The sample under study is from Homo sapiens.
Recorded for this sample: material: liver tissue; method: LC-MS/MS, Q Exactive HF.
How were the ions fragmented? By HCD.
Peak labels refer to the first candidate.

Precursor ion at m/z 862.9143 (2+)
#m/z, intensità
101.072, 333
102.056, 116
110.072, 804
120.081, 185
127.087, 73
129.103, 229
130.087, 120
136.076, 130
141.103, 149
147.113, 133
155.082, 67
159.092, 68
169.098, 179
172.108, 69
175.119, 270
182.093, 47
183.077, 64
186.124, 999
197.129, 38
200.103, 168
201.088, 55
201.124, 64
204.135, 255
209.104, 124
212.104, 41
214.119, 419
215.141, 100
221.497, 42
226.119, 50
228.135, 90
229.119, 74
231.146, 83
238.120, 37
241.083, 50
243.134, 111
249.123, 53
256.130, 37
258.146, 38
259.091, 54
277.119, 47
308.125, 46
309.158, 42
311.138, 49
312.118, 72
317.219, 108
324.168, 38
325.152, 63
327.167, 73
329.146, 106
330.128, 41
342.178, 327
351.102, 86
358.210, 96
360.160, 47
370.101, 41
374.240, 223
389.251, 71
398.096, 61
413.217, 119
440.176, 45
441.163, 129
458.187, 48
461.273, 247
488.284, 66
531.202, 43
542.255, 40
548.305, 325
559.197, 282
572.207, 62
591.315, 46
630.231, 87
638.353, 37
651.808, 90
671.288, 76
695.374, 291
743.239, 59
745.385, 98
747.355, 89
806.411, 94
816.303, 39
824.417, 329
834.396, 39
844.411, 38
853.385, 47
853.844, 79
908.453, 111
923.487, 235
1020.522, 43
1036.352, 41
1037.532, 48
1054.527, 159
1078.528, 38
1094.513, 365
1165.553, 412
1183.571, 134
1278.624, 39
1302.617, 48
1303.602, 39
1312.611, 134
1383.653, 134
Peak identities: y2 +KG = 204.14, y3 +L = 317.22, y4 +G = 374.24, y5 +S = 461.27, y6 +S = 548.31, y7 +F = 695.37, y8 +E = 824.42, y9 +V = 923.49, y10 +M = 1054.53, y11 +E = 1183.57, y12 +E = 1312.61, y13 +A = 1383.65, b2 +NV = 214.12, b3 +Q = 342.18, b4 +A = 413.22, b5 +E = 542.26, y8-18 = 806.41, y11-18 = 1165.55, y14-18(2+) = 747.36, b3-18 = 324.17, b3-17 = 325.15, a2 = 186.12, QA-28 internal = 172.11, AE-18 internal = 183.08, QA internal = 200.10, AE internal = 201.09, VE-28 internal = 201.12, VQ internal = 228.14, VE internal = 229.12, EE-18 internal = 241.08, EF-28 internal = 249.12, SGL internal = 258.15, EE internal = 259.09, EF internal = 277.12, QAE-18 internal = 311.14, AEE-18 internal = 312.12, QAE internal = 329.15, AEE internal = 330.13, EMV internal = 360.16, QAEE internal = 458.19, immonium Q = 101.07, immonium E = 102.06, immonium F = 120.08
Proposed peptides:
1. NVQAEEMVEFSSGLKG	0.99
Modified residues: none; Chemical formula: C73H117N19O27S; Monoisotopic mass: 1723.8087 Da; Precursor mass error: +3.1 ppm; Share of listed intensity explained: 56%; Cleavages seen: 13 of 15; Protein: ATP synthase F(1) complex subunit alpha, mitochondrial (ATP5F1A, P25705); Location: 89-104; Precursor neutral mass: 1723.814 Da